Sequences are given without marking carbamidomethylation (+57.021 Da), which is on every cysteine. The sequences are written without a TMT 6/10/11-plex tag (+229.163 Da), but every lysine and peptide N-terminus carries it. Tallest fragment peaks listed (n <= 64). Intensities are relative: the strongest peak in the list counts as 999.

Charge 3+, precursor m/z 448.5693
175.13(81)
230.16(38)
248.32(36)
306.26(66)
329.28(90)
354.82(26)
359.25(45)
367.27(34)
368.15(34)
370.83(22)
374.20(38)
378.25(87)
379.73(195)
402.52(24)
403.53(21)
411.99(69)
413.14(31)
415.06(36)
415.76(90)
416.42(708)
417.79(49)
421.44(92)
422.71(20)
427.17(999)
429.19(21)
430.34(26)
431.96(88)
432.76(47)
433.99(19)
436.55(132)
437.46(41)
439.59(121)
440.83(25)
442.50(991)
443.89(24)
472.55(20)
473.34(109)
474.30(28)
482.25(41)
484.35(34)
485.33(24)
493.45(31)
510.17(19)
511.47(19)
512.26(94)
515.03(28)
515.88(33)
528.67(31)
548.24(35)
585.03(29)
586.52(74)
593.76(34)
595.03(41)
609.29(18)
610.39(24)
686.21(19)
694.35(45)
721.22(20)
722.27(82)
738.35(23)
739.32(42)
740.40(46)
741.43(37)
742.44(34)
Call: HDEM[Oxidation]INAIR
Match confidence: 99%
Modified residues: oxidation on M4 | Elemental formula: C53[13C]4H95N16[15N]O18S | Monoisotopic mass: 1342.6866 Da | Matched intensity: 50% | Backbone bonds with an ion: 5 of 8 | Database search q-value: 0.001 | Measured neutral mass: 1342.686 Da
Interpreted peaks: 175.13 y1+ | 359.25 y3+ | 379.73 b4++ | 427.17 b5-H2O++ | 431.96 y7++ | 436.55 b5++ | 442.50 p-H2O+++ | 473.34 y4+ | 474.30 y4+ M+1 | 482.25 b2+ | 586.52 y5+

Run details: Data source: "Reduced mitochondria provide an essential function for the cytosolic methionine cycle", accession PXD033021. Species sampled: Paratrimastix pyriformis. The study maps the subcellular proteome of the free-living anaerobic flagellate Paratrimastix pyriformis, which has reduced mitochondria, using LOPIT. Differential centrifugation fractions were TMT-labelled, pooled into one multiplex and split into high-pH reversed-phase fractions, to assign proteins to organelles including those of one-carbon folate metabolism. The sample: material: cells; tmt channels: differential centrifugation subcellular fractions (LOPIT). The enzyme used for digestion was trypsin. Note that the data were acquired on Orbitrap Fusion with CID fragmentation. Expect fragment mass errors of up to 0.5 m/z.